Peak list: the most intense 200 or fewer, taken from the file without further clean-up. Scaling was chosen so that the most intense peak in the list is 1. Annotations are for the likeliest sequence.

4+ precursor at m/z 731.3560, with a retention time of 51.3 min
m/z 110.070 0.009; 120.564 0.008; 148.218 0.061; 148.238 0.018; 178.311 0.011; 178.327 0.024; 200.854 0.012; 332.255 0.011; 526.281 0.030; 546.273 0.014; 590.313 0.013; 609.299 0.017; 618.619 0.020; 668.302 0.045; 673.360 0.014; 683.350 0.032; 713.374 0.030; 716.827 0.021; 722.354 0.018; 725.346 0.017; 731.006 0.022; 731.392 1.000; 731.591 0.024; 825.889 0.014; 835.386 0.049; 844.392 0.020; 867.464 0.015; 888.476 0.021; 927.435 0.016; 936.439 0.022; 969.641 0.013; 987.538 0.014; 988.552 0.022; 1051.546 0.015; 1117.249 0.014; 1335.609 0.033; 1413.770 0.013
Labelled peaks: 683.350: y(7) | 867.464: y(9) | 1051.546: y(11) | 526.281: y(11)^2 | 546.273: b(10)^2 | 1335.609: b(12) | 668.302: b(12)^2 | 716.827: b(13)^2 | 844.392: b(16)^2 | 936.439: b(18)^2 | 835.386: b(16)-H2O^2 | 927.435: b(18)-H2O^2 | 110.070: imm. H
Possible sequences:
1. RGSTAPQQHQEDPPGTPSPSALSNALAAH - 90%
Chemical formula: C122H192N40O44; Calculated mass: 2921.4016 Da; Error: -2.3 ppm; Protein match: BY PROTMAP: gi|472586646|gb|EMS24165.1| arrestin/PY protein 1 [Rhodosporidium toruloides NP11] gi|647398058|emb|CDR41665.1| RHTO0S06e03994g1_1 [Rhodosporidium toruloides] (FGENESH: predicted gene_3.343, A0A0K3CFP9); Location: 682-710; Species: Rhodotorula toruloides; Observed mass: 2921.395 Da; Order taken from the database: R1-Q10, E11-D12, P14-T16, P17-S18, P19-S20, A21-L22, S23-H29

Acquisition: Species in the dataset: Yarrowia lipolytica and Rhodotorula toruloides. Peptides were produced with trypsin as the protease. Which fragmentation method? HCD.